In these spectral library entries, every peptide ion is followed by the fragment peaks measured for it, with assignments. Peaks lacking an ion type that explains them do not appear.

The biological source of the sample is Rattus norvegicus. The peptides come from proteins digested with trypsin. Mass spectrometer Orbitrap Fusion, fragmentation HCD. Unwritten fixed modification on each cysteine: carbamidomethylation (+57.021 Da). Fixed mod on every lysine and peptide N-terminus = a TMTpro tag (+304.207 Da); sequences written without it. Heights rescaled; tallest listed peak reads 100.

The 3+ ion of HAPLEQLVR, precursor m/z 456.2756
158.092 8 y_1-17
175.119 37 y_1
183.149 38 int PL-28
211.144 12 int PL
221.640 71 b_1^2+
240.098 7 int EQ-18
257.159 19 b_2^2+
258.108 12 int EQ
274.187 6 y_2
305.214 35 intact tag
305.685 11 b_3^2+
340.187 9 int PLE
353.182 7 int LEQ-18
370.245 4 y_3-17
371.193 12 int LEQ
387.272 10 y_3
414.278 43 a_1
442.273 100 b_1
468.245 7 int PLEQ
485.316 10 a_2
498.303 6 y_4-17
513.310 38 b_2
515.330 25 y_4
626.362 7 y_5-18
644.372 42 y_5
757.456 38 y_6
854.509 26 y_7
Assignment confidence: high

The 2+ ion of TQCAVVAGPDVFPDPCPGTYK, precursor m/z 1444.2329
213.087 7 int PD
230.096 4 int PC-28
258.090 12 int PC
305.214 16 intact tag
378.267 7 a_1
406.262 19 b_1
451.320 48 y_1
470.171 5 int PDPC
534.321 20 b_2
614.383 25 y_2
666.357 11 a_3
694.351 36 b_3
715.430 9 y_3
737.393 20 a_4
765.388 76 b_4
772.454 6 y_4
836.461 21 a_5
851.493 8 y_5-18
864.456 100 b_5
869.505 77 y_5
935.532 5 a_6
963.524 57 b_6
1029.534 4 y_6
1034.562 31 b_7
1091.583 14 b_8
1126.588 62 y_7
1303.662 10 b_10
1338.666 14 y_9
1339.671 15 y_9 iso1
Assignment confidence: high

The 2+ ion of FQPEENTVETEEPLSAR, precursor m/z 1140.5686
175.119 22 y_1
246.156 7 y_2
298.176 6 int PLS
305.214 36 intact tag
316.161 6 y_3-17
424.288 38 a_1
452.283 100 b_1
526.299 11 y_5-17
543.325 89 y_5
552.346 31 a_2
580.341 99 b_2
672.367 34 y_6
801.410 8 y_7
806.436 11 b_4
902.457 23 y_8
905.925 9 y_16-18^2+
935.479 13 b_5
1031.499 13 y_9
1130.567 11 y_10
1132.057 13 p-17^2+
1231.617 11 y_11
1249.639 6 b_8
1345.656 11 y_12
1474.699 15 y_13
1700.794 37 y_15
Assignment confidence: high

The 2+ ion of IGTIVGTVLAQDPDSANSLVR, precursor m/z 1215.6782
175.119 19 y_1
257.160 3 y_2-17
305.214 24 intact tag
390.303 24 a_1
418.298 44 b_1
474.303 5 y_4
475.319 17 b_2
548.372 9 a_3
558.357 8 b_3-18
576.367 37 b_3
659.382 3 y_6
661.456 8 a_4
671.440 8 b_4-18
689.451 30 b_4
746.415 54 y_7
788.519 21 b_5
845.541 7 b_6
928.576 4 b_7-18
941.471 6 y_9-17
946.588 7 b_7
958.494 100 y_9
1027.647 5 b_8-18
1045.656 6 b_8
1158.741 5 b_9
1207.174 4 p-17^2+
1385.701 3 y_13
1386.704 5 y_13 iso1
1472.862 4 b_12
1473.868 5 b_12 iso1
1642.839 4 y_16
1741.906 3 y_17
1742.906 4 y_17 iso1
Assignment confidence: high

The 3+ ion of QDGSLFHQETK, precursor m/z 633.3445
120.081 40 imm. F
305.214 69 intact tag
451.320 100 y_1
548.300 23 b_2
552.367 40 y_2
674.342 22 b_4-18
681.410 39 y_3
692.353 60 b_4
805.437 70 b_5
809.469 29 y_4
952.506 66 b_6
Assignment confidence: fairly high